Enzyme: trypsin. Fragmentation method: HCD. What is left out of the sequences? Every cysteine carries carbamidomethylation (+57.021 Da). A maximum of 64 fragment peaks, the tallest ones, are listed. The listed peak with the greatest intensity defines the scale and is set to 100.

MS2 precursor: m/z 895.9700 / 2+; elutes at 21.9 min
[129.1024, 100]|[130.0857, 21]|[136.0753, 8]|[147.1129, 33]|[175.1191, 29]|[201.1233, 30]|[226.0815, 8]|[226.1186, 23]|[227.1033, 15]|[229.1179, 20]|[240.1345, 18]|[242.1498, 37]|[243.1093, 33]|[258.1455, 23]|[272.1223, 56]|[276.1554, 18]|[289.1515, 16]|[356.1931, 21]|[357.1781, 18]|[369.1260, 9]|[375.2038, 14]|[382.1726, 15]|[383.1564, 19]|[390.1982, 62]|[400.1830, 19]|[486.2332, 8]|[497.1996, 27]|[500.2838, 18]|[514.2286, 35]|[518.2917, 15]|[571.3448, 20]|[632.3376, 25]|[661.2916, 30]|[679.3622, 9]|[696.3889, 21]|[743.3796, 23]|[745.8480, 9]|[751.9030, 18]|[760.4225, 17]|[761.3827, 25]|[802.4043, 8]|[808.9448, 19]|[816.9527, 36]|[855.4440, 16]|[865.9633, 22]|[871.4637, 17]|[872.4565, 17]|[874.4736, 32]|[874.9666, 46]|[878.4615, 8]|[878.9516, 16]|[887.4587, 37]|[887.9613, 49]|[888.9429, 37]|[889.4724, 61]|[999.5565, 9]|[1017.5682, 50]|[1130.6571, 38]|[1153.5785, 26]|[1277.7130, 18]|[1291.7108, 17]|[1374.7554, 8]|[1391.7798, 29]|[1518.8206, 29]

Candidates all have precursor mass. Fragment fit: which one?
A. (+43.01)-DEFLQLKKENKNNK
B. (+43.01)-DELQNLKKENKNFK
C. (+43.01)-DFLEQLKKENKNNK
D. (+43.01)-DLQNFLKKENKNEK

D; (+43.01)-DLQNFLKKENKNEK.

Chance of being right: 0.99
Assignments: {"129.1024": "y_1-18", "390.1982": "y_3", "889.4724": "y_7", "272.1223": "b_2", "1017.5682": "y_8", "887.9613": "precursor-17^2 isotope", "1130.6571": "y_9", "242.1498": "int LQ", "887.4587": "precursor-17^2", "816.9527": "y_13^2", "514.2286": "b_4", "147.1129": "y_1", "243.1093": "int QN", "661.2916": "b_5", "1391.7798": "y_11", "497.1996": "b_4-17", "632.3376": "y_5", "761.3827": "y_6", "743.3796": "y_6-18", "258.1455": "y_2-18", "130.0857": "y_1-17", "356.1931": "int LQN", "696.3889": "y_11^2", "383.1564": "b_3-17", "400.1830": "b_3", "1277.7130": "y_10", "500.2838": "y_4-18", "751.9030": "y_12-17^2", "276.1554": "y_2", "872.4565": "y_7-17", "871.4637": "y_7-18", "760.4225": "y_12^2", "518.2917": "y_4", "382.1726": "b_3-18", "375.2038": "int NFL", "999.5565": "y_8-18", "486.2332": "a_4", "1374.7554": "y_11-17"}